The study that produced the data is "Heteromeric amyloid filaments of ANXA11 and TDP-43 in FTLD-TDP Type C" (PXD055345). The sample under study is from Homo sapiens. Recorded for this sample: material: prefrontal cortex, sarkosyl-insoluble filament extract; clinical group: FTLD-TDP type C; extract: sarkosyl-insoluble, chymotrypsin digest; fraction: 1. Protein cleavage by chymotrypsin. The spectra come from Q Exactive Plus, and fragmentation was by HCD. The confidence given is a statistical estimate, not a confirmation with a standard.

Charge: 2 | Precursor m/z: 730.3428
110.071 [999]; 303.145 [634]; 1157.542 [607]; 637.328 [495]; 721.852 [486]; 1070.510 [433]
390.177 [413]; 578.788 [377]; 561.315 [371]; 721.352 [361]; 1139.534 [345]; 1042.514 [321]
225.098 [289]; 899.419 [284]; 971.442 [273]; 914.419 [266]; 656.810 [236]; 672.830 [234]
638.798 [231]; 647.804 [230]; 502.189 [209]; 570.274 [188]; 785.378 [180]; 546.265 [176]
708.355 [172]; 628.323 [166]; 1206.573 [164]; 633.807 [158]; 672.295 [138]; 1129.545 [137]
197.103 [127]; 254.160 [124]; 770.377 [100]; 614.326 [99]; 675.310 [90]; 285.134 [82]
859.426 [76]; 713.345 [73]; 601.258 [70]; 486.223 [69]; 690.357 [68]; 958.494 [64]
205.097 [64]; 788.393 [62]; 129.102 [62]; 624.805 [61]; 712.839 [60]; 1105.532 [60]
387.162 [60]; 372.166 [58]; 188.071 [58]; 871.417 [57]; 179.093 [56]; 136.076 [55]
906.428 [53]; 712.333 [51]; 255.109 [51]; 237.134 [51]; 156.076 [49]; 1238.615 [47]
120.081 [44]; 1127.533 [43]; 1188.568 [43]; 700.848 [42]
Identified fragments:
y2 +HF: 303.145
y3 +S: 390.177
y5 +GV: 546.265
y6 +E: 675.310
y7 +L: 788.393
y8 +A: 859.426
y9 +V: 958.494
y12^2+ +RDD: 672.830
b3 +DRD: 387.162
b4 +D: 502.189
b5 +V: 601.258
b6 +A: 672.295
b7 +L: 785.378
b8 +E: 914.419
b9 +G: 971.442
b9^2+: 486.223
b10 +V: 1070.510
b11 +S: 1157.542
b12^2+ +H: 647.804
y2-H2O: 285.134
y3-H2O: 372.166
y7-H2O: 770.377
b2-NH3: 255.109
b11-H2O: 1139.534
b11-H2O^2+: 570.274
b12-H2O^2+: 638.798
a10: 1042.514
a11: 1129.545
int. SH-CO: 197.103
int. SH: 225.098
H immonium: 110.071
F immonium: 120.081
Best hit: DRDDVALEGVSHF (prob. 99%)
Mods: none
Formula: C62H94N18O23
Calculated mass: 1458.6739 Da
Precursor mass error: -2.0 ppm
Bonds covered: 11 of 12
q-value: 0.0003
Source protein: Ferritin light chain (FTL, P02792)
Taxon: Homo sapiens
Order not fixed by the main ion series: R2-D3